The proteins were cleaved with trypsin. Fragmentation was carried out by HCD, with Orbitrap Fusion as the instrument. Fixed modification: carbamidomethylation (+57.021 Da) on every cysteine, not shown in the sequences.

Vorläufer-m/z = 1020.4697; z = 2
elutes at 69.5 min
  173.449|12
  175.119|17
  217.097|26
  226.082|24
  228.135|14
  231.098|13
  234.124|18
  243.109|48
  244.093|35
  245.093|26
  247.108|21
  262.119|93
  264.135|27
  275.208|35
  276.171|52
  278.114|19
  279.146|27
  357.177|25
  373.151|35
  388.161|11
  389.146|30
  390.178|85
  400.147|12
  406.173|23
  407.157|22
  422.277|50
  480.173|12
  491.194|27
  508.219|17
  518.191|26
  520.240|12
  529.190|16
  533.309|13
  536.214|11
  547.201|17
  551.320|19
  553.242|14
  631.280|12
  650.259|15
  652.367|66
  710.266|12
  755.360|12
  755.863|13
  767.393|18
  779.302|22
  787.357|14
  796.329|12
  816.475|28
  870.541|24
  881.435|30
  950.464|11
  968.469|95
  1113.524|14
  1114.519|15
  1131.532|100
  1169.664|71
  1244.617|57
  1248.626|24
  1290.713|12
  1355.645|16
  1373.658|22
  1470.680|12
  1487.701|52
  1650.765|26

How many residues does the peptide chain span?
A total of 16 residues.

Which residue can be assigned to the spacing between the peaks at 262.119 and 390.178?
Gap 128.059: glutamine (Q), residue mass 128.059.

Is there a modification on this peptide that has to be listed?
The answer is no.

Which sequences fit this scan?
FNQYNELYSNDTEFKK
Probability correct: 0.99

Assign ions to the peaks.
{"y2": 275.208, "y3": 422.277, "y4": 551.320, "y5": 652.367, "y6": 767.393, "y7": 881.435, "y8": 968.469, "y9": 1131.532, "y10": 1244.617, "y11": 1373.658, "y12": 1487.701, "y13": 1650.765, "b2": 262.119, "b3": 390.178, "b4": 553.242, "b6": 796.329, "y4-H2O": 533.309, "y8-H2O": 950.464, "y9-H2O": 1113.524, "y11-H2O": 1355.645, "y12-NH3": 1470.680, "b2-NH3": 245.093, "b3-NH3": 373.151, "b4-NH3": 536.214, "b5-NH3": 650.259, "b6-NH3": 779.302, "a2": 234.124, "int. NE-H2O": 226.082, "int. TE": 231.098, "int. NQ": 243.109, "int. NE": 244.093, "int. FK": 276.171, "int. YN": 278.114, "int. NEL": 357.177, "int. YNE-H2O": 389.146, "int. NQY": 406.173, "int. YNE": 407.157, "int. YSND": 480.173, "int. YNEL": 520.240, "y9-H2O isotope": 1114.519}

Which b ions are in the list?
b2, b3, b4 and b6.